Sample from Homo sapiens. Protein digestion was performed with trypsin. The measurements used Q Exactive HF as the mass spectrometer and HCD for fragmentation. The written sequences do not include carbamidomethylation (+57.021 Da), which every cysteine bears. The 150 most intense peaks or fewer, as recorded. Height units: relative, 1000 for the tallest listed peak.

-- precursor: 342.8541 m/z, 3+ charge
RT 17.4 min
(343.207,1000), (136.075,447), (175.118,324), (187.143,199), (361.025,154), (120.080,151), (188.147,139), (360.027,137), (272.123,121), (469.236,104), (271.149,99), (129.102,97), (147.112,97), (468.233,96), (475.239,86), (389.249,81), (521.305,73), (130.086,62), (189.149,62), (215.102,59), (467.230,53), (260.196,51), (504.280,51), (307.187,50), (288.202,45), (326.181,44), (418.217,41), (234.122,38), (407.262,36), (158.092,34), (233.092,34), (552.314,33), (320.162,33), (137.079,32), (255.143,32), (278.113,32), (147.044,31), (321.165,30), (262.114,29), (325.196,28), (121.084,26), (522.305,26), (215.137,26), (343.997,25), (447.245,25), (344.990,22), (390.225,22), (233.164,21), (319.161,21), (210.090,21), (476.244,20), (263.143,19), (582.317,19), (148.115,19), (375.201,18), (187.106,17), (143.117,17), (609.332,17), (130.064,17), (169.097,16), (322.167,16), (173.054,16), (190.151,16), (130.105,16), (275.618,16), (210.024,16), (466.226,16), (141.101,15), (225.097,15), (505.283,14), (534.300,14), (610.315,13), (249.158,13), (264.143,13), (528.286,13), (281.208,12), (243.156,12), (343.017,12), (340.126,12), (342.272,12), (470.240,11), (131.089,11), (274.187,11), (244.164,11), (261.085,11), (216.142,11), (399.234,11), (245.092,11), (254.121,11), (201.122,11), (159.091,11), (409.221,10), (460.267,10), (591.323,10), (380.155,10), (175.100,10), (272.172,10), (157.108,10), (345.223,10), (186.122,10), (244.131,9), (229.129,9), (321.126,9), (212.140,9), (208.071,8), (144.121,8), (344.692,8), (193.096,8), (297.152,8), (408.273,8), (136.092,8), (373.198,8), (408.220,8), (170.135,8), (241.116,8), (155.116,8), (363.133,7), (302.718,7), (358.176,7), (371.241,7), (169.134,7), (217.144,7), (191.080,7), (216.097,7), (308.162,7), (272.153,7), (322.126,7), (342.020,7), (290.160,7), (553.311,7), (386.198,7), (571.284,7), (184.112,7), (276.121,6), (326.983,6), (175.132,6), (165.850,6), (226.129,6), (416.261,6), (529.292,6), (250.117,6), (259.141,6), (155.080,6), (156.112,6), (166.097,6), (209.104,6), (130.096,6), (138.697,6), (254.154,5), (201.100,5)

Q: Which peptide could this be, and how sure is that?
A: RNFGYTLR
Confidence: confident, 99%
Other possibilities: none

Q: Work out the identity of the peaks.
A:
imm Y	136.075
y_1	175.118
imm F	120.080
b_2	271.149
b_4	475.239
y_3	389.249
y_2	288.202
b_3	418.217
y_1-NH3	158.092
y_4	552.314
imm Y M+1	137.079
imm F M+1	121.084
a_4	447.245
a_3	390.225
b_4 M+1	476.244
y_5	609.332
y_4-H2O	534.300
a_2	243.156
b_2-NH3	254.121
y_5-H2O	591.323
y_1-H2O	157.108
y_3-H2O++	186.122
y_2-NH3++	136.092
y_3-H2O	371.241
b_2 M+1	272.153
b_3-NH3++	201.100

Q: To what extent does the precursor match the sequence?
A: theoretical_mz=342.8542; error=-0.2 ppm.

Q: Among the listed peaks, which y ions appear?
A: y1, y2, y3, y4 and y5.

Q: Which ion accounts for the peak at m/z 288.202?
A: That's y_2 at m/z 288.202, in other words the last 2 residues (LR), charge 1+.